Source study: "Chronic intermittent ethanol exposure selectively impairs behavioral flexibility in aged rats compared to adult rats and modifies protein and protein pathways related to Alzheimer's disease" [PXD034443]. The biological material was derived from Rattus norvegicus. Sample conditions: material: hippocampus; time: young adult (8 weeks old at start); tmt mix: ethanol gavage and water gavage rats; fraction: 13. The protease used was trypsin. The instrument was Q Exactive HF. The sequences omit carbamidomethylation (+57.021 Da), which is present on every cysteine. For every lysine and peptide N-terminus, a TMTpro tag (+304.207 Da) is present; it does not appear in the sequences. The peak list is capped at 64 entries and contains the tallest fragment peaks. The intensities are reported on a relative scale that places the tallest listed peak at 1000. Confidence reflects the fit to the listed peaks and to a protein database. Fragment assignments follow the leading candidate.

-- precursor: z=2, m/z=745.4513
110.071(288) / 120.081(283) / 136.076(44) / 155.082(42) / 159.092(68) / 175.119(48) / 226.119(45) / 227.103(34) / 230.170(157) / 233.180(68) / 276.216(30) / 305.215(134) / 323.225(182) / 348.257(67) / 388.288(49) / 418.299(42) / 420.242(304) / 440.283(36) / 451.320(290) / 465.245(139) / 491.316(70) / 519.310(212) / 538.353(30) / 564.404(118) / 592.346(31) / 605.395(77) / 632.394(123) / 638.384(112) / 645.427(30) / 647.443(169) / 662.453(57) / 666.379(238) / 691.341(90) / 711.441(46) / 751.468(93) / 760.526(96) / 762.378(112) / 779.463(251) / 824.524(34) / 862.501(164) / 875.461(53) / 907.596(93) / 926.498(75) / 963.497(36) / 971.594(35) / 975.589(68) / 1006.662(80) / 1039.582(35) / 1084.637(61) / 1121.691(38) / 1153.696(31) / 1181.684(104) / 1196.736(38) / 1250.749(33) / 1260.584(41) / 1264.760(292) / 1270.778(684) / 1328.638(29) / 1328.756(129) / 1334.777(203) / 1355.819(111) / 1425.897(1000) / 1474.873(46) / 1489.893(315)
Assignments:
451.320  y1 +K
564.404  y2 +L
711.441  y3 +M[Oxidation]
824.524  y4 +L
971.594  y5 +F
420.242  b1 +D
519.310  b2 +V
666.379  b3 +F
779.463  b4 +L
926.498  b5 +M[Oxidation]
1039.582  b6 +L
647.443  y3-64
760.526  y4-64
907.596  y5-64
1006.662  y6-64
862.501  b5-64
975.589  b6-64
491.316  a2
638.384  a3
751.468  a4
1489.893  precursor
120.081  Imm-F
305.215  cleaved tag
Possible identities: {"DVFLM[Oxidation]LK": "firm"}
Modified residues: oxidation on M5
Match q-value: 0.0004
Observed mass: 1488.888 Da